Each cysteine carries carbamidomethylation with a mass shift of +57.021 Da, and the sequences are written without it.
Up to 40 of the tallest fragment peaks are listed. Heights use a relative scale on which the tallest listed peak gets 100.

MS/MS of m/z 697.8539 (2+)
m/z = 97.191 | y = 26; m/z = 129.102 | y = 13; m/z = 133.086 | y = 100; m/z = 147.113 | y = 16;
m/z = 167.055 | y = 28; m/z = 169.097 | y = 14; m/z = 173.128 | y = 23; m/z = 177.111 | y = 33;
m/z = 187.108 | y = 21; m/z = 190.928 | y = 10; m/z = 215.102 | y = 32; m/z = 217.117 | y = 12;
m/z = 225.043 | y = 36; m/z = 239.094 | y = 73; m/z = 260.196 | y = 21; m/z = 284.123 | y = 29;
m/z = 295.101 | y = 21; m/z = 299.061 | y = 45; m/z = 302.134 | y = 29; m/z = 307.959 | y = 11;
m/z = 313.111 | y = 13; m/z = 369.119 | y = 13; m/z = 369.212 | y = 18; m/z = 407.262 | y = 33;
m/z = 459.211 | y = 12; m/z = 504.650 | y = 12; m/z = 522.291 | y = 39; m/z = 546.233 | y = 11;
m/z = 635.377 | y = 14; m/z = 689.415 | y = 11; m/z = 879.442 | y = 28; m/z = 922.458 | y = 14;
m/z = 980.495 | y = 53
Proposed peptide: VDSLTDEIN[+0.9840]FLK
Estimated confidence: 0.99
Modified residues: deamidation on N9; Precursor mass error: -3.2 ppm; Explained intensity: 39%; Backbone bonds with an ion: 9 of 11; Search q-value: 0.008; Order not fixed by the main ion series: V1-D2, D6-E7
Identified fragments:
- 129.10: y1-H2O
- 147.11: y1
- 187.11: a2
- 215.10: b2
- 260.20: y2
- 284.12: b3-H2O
- 302.13: b3
- 407.26: y3
- 459.21: internal-LTDE
- 522.29: y4
- 635.38: y5
- 879.44: y7
- 980.50: y8

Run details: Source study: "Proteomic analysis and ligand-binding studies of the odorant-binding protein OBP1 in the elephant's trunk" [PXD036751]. Source organism: Loxodonta africana. Digested with trypsin. Precursors were fragmented using HCD; instrument: Q Exactive Plus.